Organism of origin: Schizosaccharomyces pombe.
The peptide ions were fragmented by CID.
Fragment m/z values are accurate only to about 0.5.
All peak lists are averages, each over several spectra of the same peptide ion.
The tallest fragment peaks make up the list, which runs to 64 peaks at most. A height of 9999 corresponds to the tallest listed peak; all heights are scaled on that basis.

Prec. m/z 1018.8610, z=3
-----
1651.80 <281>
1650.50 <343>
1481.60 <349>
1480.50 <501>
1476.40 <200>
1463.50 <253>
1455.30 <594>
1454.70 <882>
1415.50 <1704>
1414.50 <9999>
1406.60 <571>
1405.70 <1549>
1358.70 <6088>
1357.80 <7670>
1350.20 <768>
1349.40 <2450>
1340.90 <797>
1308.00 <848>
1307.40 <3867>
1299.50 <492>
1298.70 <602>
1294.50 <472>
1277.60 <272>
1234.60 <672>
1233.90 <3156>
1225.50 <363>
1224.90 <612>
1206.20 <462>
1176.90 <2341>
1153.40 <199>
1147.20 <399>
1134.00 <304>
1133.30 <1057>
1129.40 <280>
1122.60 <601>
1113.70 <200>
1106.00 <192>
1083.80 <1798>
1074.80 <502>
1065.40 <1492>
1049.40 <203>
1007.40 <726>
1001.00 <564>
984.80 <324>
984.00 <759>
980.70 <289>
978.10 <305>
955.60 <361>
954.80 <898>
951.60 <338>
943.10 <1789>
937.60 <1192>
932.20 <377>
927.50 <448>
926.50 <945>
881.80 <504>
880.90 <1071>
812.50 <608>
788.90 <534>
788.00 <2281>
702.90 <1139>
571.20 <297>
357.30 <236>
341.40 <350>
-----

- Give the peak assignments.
  1414.50 y25++
1357.80 y24++
1307.40 y23++
1233.90 y22++
1176.90 y21++
788.00 y15++
1083.80 y19++
1405.70 y25-NH3++ or y25-H2O++
1065.40 b18++
702.90 y13++
880.90 y16++
1133.30 y20++
926.50 y9
954.80 y17++
1454.70 b26++
812.50 y8
1294.50 b11
1206.20 b21++
927.50 y9 isotope
341.40 b3
951.60 b16++
1277.60 b11-NH3
357.30 y3

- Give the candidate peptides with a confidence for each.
  - NIITFNSVEEFWGIHNNINPASSLPIK - 99%

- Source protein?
  Eukaryotic translation initiation factor 4E-1 (tif451, P78954), residues 64 to 90.